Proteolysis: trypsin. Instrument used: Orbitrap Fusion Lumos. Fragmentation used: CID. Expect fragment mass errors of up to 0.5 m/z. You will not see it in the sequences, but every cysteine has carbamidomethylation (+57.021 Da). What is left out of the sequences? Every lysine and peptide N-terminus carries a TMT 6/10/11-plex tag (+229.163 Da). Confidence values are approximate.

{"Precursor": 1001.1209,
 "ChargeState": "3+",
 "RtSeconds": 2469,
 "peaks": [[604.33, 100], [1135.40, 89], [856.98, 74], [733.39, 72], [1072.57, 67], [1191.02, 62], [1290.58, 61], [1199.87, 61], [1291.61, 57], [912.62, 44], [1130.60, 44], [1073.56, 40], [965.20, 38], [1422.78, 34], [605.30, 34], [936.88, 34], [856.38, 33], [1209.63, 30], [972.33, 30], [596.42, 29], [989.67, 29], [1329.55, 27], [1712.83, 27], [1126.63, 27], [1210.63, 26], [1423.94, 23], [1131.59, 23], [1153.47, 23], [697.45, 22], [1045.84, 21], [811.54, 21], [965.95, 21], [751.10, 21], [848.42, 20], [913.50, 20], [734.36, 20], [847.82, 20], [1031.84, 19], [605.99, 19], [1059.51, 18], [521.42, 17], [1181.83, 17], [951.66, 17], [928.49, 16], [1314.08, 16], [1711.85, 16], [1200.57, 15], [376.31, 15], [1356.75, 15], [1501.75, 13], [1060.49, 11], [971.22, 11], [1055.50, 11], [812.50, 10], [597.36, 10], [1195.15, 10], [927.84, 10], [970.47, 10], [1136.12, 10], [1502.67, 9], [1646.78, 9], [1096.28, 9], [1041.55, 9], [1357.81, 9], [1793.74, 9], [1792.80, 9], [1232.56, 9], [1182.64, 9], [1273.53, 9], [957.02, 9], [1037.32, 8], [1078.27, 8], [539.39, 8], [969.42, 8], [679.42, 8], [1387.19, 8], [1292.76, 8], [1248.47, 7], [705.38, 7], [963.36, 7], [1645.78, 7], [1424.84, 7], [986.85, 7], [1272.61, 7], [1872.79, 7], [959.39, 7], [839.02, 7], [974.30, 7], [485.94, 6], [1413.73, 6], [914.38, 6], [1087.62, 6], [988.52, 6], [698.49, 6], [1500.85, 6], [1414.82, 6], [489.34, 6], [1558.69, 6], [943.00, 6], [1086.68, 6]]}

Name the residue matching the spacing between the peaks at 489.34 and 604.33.
Gap 114.99: aspartate (D), residue mass 115.03.

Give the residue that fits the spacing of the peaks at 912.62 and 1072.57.
Peak-to-peak difference 159.95; matches cysteine (C) with carbamidomethylation, residue mass 160.03.

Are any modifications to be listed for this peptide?
The answer is no.

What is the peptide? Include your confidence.
DGSDEPGTAACPNGSFHCTNTGYK
Match confidence: confident, 99%

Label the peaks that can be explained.
604.33 = b4 | 1135.40 = y19++ | 733.39 = b5 | 1072.57 = y7 | 1290.58 = b11 | 1199.87 = y20++ | 1291.61 = b11 iso1 | 912.62 = y6 | 1130.60 = b10 | 1073.56 = y7 iso1 | 965.20 = b17++ | 605.30 = b4 iso1 | 936.88 = y14++ | 856.38 = y13++ | 1209.63 = y8 | 972.33 = y15++ | 596.42 = y3 | 1329.55 = y23++ | 1210.63 = y8 iso1 | 1131.59 = b10 iso1 | 1153.47 = b20++ | 697.45 = y4 | 1045.84 = b18++ | 811.54 = y5 | 913.50 = y6 iso1 | 734.36 = b5 iso1 | 1059.51 = b9 | 521.42 = y2-H2O | 1711.85 = y13 | 376.31 = y1 | 1356.75 = y9 | 1501.75 = b13 | 1060.49 = b9 iso1 | 1055.50 = y7-NH3 | 812.50 = y5 iso1 | 597.36 = y3 iso1 | 970.47 = b8-H2O | 1502.67 = b13 iso1 | 1096.28 = b19++ | 1041.55 = b9-H2O | 1357.81 = y9 iso1 | 1793.74 = b16 iso1 | 1792.80 = b16 | 539.39 = y2 | 679.42 = y4-H2O | 705.38 = a5 | 1645.78 = b15 | 1272.61 = b11-H2O | 988.52 = b8 | 698.49 = y4 iso1 | 1500.85 = y11 | 489.34 = b3 | 1558.69 = b14 | 1086.68 = y18++

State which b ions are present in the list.
b3, b4, b5, b8, b9, b10, b11, b13, b14, b15, b16, b17, b18, b19 and b20.

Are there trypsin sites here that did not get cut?
Count: 0.

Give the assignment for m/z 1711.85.
m/z: 1711.85 | Ion: y13 | Description: the last 13 residues (PNGSFHCTNTGYK), charge 1+